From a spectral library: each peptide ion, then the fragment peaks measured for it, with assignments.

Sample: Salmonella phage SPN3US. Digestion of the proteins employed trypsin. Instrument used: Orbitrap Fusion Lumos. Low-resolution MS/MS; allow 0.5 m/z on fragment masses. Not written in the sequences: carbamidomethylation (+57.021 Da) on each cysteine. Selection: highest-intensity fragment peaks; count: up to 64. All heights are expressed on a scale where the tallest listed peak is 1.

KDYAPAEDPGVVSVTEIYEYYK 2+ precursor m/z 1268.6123
  136.22 , 0.178 <imm(Y)>
  169.10 , 0.160
  175.14 , 0.120
  240.18 , 0.260
  244.30 , 0.164
  310.22 , 0.218 <y2>
  315.22 , 0.130
  323.17 , 0.124
  341.26 , 0.186
  344.24 , 0.120
  372.20 , 0.145
  399.23 , 0.130
  407.23 , 0.174 <b3>
  412.25 , 0.137
  413.16 , 0.252
  429.21 , 0.117
  450.31 , 0.144 <a4>
  456.36 , 0.129
  472.37 , 0.122
  473.24 , 0.260 <y3>
  478.23 , 0.737 <b4>
  479.20 , 0.208 <b4 iso1>
  490.97 , 0.195
  520.23 , 0.143
  524.43 , 0.116
  537.23 , 0.158
  597.45 , 0.127
  601.30 , 0.151
  602.16 , 0.241 <y4>
  603.16 , 0.167
  611.30 , 0.171
  629.27 , 0.121 <b6-NH3>
  636.44 , 0.144
  646.42 , 0.156 <b6>
  647.34 , 0.162
  648.31 , 0.260
  649.34 , 0.170
  650.34 , 0.155
  651.41 , 0.152
  653.24 , 0.290
  668.48 , 0.138
  765.44 , 0.310 <y5>
  775.34 , 0.290 <b7>
  776.23 , 0.135 <b7 iso1>
  834.53 , 0.146
  861.07 , 0.322
  886.63 , 0.117 <b17(2+)>
  890.43 , 1.000 <b8>
  891.42 , 0.715 <b8 iso1>
  911.43 , 0.172
  912.46 , 0.125
  981.55 , 0.199 <y17(2+)>
  1009.55 , 0.132
  1030.46 , 0.237
  1031.15 , 0.204
  1032.07 , 0.257
  1066.79 , 0.156
  1109.58 , 0.166
  1110.43 , 0.119
  1147.66 , 0.132
  1220.62 , 0.230
  1221.60 , 0.166
  1237.21 , 0.121
  1647.73 , 0.206
Chance of being right: 0.99

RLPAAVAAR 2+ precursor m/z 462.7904
  112.19 , 0.123
  114.14 , 0.058
  114.97 , 0.157
  116.06 , 0.063
  129.31 , 0.042
  130.28 , 0.043
  140.24 , 0.099
  141.12 , 0.055
  157.03 , 0.380
  158.03 , 0.159
  169.20 , 0.051
  175.16 , 0.917 <y1>
  183.24 , 0.157
  185.24 , 0.093
  186.25 , 0.041
  203.04 , 0.082
  210.00 , 0.063
  211.08 , 0.052
  213.22 , 0.043
  225.26 , 0.480
  229.12 , 0.204 <y2-NH3>
  240.25 , 0.064
  242.27 , 0.159 <a2>
  246.29 , 0.092 <y2>
  253.14 , 0.170 <b2-NH3>
  270.16 , 0.206 <b2>
  274.05 , 0.044
  300.20 , 0.138 <y3-NH3>
  304.69 , 0.089 <b6(2+)>
  317.20 , 0.049 <y3>
  328.35 , 0.168 <y7(2+)>
  338.93 , 0.093
  340.66 , 0.083
  342.04 , 0.045
  384.60 , 0.041
  394.82 , 0.044
  410.25 , 0.076
  433.15 , 0.089
  438.26 , 0.044 <b4>
  440.80 , 0.050
  454.29 , 1.000
  481.52 , 0.054
  487.47 , 0.094 <y5>
  509.34 , 0.250 <b5>
  558.39 , 0.089 <y6>
  580.33 , 0.147
  591.41 , 0.047 <b6-NH3>
  608.39 , 0.339 <b6>
  638.45 , 0.070 <y7-NH3>
  651.43 , 0.142 <a7>
  655.45 , 0.985 <y7>
  656.37 , 0.046 <y7 iso1>
  662.49 , 0.077 <b7-NH3>
  679.50 , 0.359 <b7>
  680.43 , 0.060 <b7 iso1>
  713.43 , 0.122
  722.49 , 0.498
  740.44 , 0.103
  750.51 , 0.525 <b8>
  768.54 , 0.433 <y8>
  769.41 , 0.052 <y8 iso1>
  778.53 , 0.068
  865.56 , 0.349
  866.53 , 0.059
Chance of being right: 0.99

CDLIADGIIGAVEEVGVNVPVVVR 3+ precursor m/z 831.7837
  120.07 , 0.198
  129.10 , 0.112
  136.06 , 0.136
  159.06 , 0.119
  171.20 , 0.152
  175.16 , 0.264 <y1>
  186.22 , 0.131
  187.16 , 0.108
  202.17 , 0.115
  215.23 , 0.130
  229.15 , 0.207
  259.07 , 0.248
  276.23 , 0.345
  285.14 , 0.188
  286.10 , 0.116
  329.23 , 0.112
  342.31 , 0.147
  358.17 , 0.178
  371.18 , 0.129 <b3-H2O>
  389.14 , 0.501 <b3>
  412.26 , 0.124
  429.22 , 0.139
  442.38 , 0.122
  458.35 , 0.122
  470.23 , 0.165
  486.33 , 0.213
  500.28 , 0.126
  502.26 , 0.190 <b4>
  514.88 , 0.349 <b10(2+)>
  527.38 , 0.114
  550.36 , 0.167
  555.29 , 0.114 <b5-H2O>
  560.42 , 0.176
  569.39 , 0.946 <y5>
  570.32 , 0.319 <y5 iso1>
  585.33 , 0.117
  591.38 , 0.114
  599.43 , 0.189
  610.20 , 0.108
  659.34 , 0.146
  660.39 , 0.181
  668.48 , 0.249 <y6>
  692.38 , 0.122
  745.36 , 0.184 <b7>
  772.52 , 0.129
  774.39 , 0.116
  775.74 , 0.144
  782.50 , 0.637 <y7>
  783.47 , 0.257 <y7 iso1>
  858.35 , 0.305 <b8>
  859.36 , 0.163 <b8 iso1>
  881.58 , 0.344 <y8>
  886.44 , 0.108
  887.68 , 0.132
  938.58 , 1.000 <y9>
  939.59 , 0.458 <y9 iso1>
  952.52 , 0.248
  953.53 , 0.108
  955.50 , 0.114
  1017.48 , 0.141
  1037.64 , 0.306 <y10>
  1038.56 , 0.154 <y10 iso1>
  1099.49 , 0.112 <b11>
  1166.63 , 0.119 <y11>
Chance of being right: 0.99

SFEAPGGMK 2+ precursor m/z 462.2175
  110.22 , 0.080
  120.17 , 0.177 <imm(F)>
  129.23 , 0.157 <y1-H2O>
  130.16 , 0.073
  136.16 , 0.147
  137.12 , 0.051
  147.20 , 0.088 <y1>
  157.19 , 0.121
  162.17 , 0.052
  173.21 , 0.143
  175.25 , 0.201
  183.27 , 0.130
  185.17 , 0.118
  200.24 , 0.065
  201.21 , 0.163
  207.21 , 1.000 <a2>
  212.23 , 0.051
  226.23 , 0.050
  227.23 , 0.047
  235.19 , 0.196 <b2>
  237.23 , 0.056
  245.26 , 0.058
  249.17 , 0.136
  250.25 , 0.120
  260.17 , 0.046 <y2-H2O>
  261.22 , 0.050 <y2-NH3>
  267.20 , 0.047
  277.20 , 0.185
  278.25 , 0.226 <y2>
  292.52 , 0.052
  301.23 , 0.161
  305.50 , 0.044
  315.21 , 0.066
  326.54 , 0.052
  335.36 , 0.067 <y3>
  341.19 , 0.085
  343.18 , 0.060
  344.43 , 0.044
  345.32 , 0.058
  349.25 , 0.044
  359.17 , 0.169
  362.26 , 0.130
  364.21 , 0.044 <b3>
  372.28 , 0.071
  373.29 , 0.299
  391.22 , 0.321
  392.21 , 0.071
  417.40 , 0.052
  429.16 , 0.050
  434.29 , 0.046
  440.44 , 0.072
  444.30 , 0.064
  445.24 , 0.069
  473.36 , 0.069
  489.32 , 0.482 <y5>
  504.25 , 0.133 <a5>
  560.33 , 0.221 <y6>
  584.32 , 0.141
  601.47 , 0.056
  610.39 , 0.081
  671.34 , 0.131 <y7-H2O>
  689.37 , 0.320 <y7>
  695.35 , 0.054
  723.47 , 0.076
Chance of being right: 0.99

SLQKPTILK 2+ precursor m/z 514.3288
  101.20 , 0.140
  129.26 , 0.375
  130.22 , 0.230
  147.18 , 0.435 <y1>
  155.18 , 0.084
  169.17 , 0.068
  173.21 , 1.000 <a2>
  175.21 , 0.164
  183.20 , 0.120 <b2-H2O>
  186.30 , 0.127
  197.22 , 0.084
  199.20 , 0.080
  200.22 , 0.692
  201.21 , 0.480
  228.24 , 0.237
  229.23 , 0.171
  239.24 , 0.137
  240.25 , 0.223
  242.23 , 0.095 <y2-H2O>
  254.19 , 0.077
  257.24 , 0.073
  260.23 , 0.225 <y2>
  286.19 , 0.087 <y5(2+)>
  294.25 , 0.101
  302.17 , 0.313
  312.26 , 0.161 <b3-NH3>
  329.26 , 0.123 <b3>
  341.26 , 0.082
  370.48 , 0.086
  373.25 , 0.131 <y3>
  383.25 , 0.077
  401.26 , 0.146
  405.59 , 0.451
  409.30 , 0.145
  410.31 , 0.096
  414.29 , 0.087 <y7(2+)>
  415.15 , 0.088
  425.34 , 0.118
  440.36 , 0.101 <b4-NH3>
  470.88 , 0.123 <y8(2+)>
  484.45 , 0.083
  486.27 , 0.083
  496.39 , 0.119
  497.32 , 0.072
  505.62 , 0.241 <precursor-H2O(2+)>
  551.35 , 0.080
  553.40 , 0.117 <y5-H2O>
  571.43 , 0.625 <y5>
  572.37 , 0.103 <y5 iso1>
  573.40 , 0.087
  655.43 , 0.092 <b6>
  681.45 , 0.090
  686.33 , 0.120
  687.35 , 0.246
  699.51 , 0.378 <y6>
  768.50 , 0.194 <b7>
  799.44 , 0.154
  800.45 , 0.538
  809.49 , 0.097
  810.50 , 0.211 <y7-NH3>
  814.38 , 0.106
  827.55 , 0.307 <y7>
  881.53 , 0.074 <b8>
  923.55 , 0.100
Chance of being right: 0.99